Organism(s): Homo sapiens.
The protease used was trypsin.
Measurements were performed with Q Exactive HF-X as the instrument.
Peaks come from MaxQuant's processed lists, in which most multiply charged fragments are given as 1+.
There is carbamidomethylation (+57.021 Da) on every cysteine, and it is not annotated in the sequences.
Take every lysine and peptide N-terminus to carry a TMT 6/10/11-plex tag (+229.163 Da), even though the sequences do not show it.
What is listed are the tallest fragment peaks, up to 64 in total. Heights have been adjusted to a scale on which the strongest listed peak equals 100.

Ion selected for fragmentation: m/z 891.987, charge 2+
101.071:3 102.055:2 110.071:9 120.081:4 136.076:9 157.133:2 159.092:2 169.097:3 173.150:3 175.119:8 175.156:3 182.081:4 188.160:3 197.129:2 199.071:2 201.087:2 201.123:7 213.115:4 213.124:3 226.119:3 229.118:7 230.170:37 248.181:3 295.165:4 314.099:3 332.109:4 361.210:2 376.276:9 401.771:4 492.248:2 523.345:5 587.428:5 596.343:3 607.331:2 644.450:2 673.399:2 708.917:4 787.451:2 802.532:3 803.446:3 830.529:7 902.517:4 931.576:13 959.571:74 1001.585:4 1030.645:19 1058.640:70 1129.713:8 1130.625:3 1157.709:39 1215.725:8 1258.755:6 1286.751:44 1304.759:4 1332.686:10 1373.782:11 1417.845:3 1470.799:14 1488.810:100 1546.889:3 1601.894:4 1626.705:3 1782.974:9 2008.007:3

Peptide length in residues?
Residue count: 11.

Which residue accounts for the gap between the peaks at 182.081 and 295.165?
Here the gap is 113.084, a match for leucine or isoleucine (L/I) with its residue mass of 113.084.

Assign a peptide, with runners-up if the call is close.
KGWEVVESDLY - 99%

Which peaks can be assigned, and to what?
102.055 imm. E; 136.076 imm. Y; 159.092 imm. W; 182.081 y1; 201.123 EV-CO internal; 229.118 EV internal; 230.170 whole tag; 295.165 y2; 314.099 ESD-H2O internal; 332.109 ESD internal; 587.428 b1; 644.450 b2; 802.532 a3; 830.529 b3; 931.576 a4; 959.571 b4; 1030.645 a5; 1058.640 b5; 1129.713 a6; 1157.709 b6; 1258.755 a7; 1286.751 b7; 1373.782 b8; 1470.799 b9-H2O; 1488.810 b9; 1601.894 b10; 1782.974 precursor